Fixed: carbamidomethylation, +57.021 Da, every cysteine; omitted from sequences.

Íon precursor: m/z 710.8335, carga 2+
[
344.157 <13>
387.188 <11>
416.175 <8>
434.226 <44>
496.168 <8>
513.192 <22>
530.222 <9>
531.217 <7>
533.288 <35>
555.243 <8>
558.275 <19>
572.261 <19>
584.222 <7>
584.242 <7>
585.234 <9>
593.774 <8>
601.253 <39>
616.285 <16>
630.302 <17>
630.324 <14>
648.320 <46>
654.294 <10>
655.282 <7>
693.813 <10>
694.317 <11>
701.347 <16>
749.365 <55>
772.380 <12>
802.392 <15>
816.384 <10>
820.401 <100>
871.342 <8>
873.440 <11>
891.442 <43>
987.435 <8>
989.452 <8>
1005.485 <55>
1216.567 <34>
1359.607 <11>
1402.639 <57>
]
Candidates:
1) DATQNAATDVKDAT - high, 99%
Mods: none; Chemical formula: C56H93N17O26; Theoretical neutral mass: 1419.6478 Da; Mass error: +3.3 ppm; Backbone bonds with an ion: 8 of 13; Protein match: Late embryogenesis abundant protein (SAMN05444388_101126, A0A1M6RQP1); Protein positions: 66-79; Protein's organism: Flavobacterium johnsoniae; Measured neutral mass: 1419.652 Da; Order not shown by the fragments: D1-Q4, D12-T14
Peak annotations:
  434.226 y4
  533.288 y5
  648.320 y6
  749.365 y7
  820.401 y8
  891.442 y9
  1005.485 y10
  416.175 b4
  530.222 b5
  601.253 b6
  987.435 b10
  558.275 b11^2
  630.302 y6-H2O
  802.392 y8-H2O
  873.440 y9-H2O
  1216.567 y12-H2O
  513.192 b5-NH3
  584.222 b6-NH3
  654.294 b7-H2O
  871.342 b9-NH3
  344.157 int TQN
  387.188 int ATDV

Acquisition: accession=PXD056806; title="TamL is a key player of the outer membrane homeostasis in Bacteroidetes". The material is from Flavobacterium johnsoniae. Conditions of this sample: medium: CYE medium. The sample was digested using trypsin. Recorded on timsTOF Pro.